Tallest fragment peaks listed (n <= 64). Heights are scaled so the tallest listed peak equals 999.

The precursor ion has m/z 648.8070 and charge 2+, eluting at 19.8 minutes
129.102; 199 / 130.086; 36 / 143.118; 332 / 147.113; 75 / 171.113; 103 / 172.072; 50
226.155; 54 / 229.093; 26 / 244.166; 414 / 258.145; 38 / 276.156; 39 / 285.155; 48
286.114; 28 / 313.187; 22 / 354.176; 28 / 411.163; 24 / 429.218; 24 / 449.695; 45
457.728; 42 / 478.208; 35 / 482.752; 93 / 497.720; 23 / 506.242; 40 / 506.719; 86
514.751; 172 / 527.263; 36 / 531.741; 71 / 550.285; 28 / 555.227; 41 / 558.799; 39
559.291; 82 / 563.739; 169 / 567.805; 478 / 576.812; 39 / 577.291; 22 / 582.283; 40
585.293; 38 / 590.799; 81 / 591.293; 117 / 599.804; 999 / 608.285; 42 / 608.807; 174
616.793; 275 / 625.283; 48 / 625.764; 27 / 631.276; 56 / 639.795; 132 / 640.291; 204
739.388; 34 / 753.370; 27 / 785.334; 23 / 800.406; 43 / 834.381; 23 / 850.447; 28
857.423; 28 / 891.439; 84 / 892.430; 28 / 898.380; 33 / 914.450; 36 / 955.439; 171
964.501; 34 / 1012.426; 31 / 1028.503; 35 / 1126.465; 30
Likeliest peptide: QDGSGVKGYEEK - strong, 90%
PTMs: none
Precursor error: +0.1 ppm
Share of listed intensity explained: 16%
Bond coverage: 6 of 11
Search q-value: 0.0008
Protein match: Transcriptional repressor p66-beta (Gatad2b, Q8VHR5)
Taxon: Mus musculus
Observed mass: 1295.599 Da
Peak labels: 147.113 is y1+ +K | 276.156 is y2+ +E | 625.283 is y5+ +GYE | 753.370 is y6+ +K | 527.263 is y10++ | 892.430 is b9+ | 129.102 is y1-H2O+ | 130.086 is y1-NH3+ | 258.145 is y2-H2O+ | 891.439 is y8-H2O+ | 639.795 is parent-H2O++ | 640.291 is parent-NH3++

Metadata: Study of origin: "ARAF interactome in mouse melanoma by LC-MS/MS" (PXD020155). The sample was obtained from Mus musculus. Sample conditions: strain: NRAS-mutated mouse melanoma cells; material: cultured melanoma cells; medium: HAM F-12 with 10% fetal bovine serum; extract: anti-ARAF immunoprecipitation, on-bead tryptic digest. Proteolytic enzyme: trypsin. The fragmentation method was HCD, and the measurements were made on Q Exactive HF-X.